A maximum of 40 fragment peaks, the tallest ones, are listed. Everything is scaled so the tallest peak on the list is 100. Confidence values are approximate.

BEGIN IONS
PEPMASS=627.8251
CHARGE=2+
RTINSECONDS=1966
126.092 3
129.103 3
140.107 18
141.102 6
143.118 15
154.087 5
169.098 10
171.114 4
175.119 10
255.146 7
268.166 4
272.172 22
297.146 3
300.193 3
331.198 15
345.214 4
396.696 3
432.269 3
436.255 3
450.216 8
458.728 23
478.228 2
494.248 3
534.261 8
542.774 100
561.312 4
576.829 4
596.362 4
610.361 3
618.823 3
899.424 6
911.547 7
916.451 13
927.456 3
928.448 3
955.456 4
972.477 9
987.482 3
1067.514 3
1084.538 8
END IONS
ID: GIPAPEEERTR [confident]
Mods: none; Molecular formula: C52H87N17O19; Explained intensity: 65%; Cleavages seen: 7 of 10; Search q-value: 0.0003; Protein: Activator of 90 kDa heat shock protein ATPase homolog 1 (AHSA1, O95433); Position in protein: 306-316; Precursor neutral mass: 1253.636 Da; Stretches of unproven order: G1-I2, R9-T10
Fragment matches: 141.102: int PA-CO, 143.118: a2, 169.098: int PA, 171.114: b2, 175.119: y1, 268.166: b3, 432.269: y3, 436.255: b5, 450.216: y7-NH3 2+, 458.728: y7 2+, 494.248: y8 2+, 534.261: y9-NH3 2+, 542.774: y9 2+, 561.312: y4, 618.823: precursor-H2O 2+, 899.424: y7-NH3, 916.451: y7, 987.482: y8, 1067.514: y9-NH3, 1084.538: y9

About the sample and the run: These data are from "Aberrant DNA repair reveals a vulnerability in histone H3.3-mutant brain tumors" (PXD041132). The sample was prepared from Homo sapiens. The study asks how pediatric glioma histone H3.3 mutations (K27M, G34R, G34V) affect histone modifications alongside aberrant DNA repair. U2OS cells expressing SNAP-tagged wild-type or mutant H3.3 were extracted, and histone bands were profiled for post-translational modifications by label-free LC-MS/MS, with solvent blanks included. The sample: strain: U2OS; material: cells (histone gel bands from total extract). Proteins were cut into peptides with trypsin. Fragment spectra were generated by HCD and measured on Q Exactive HF.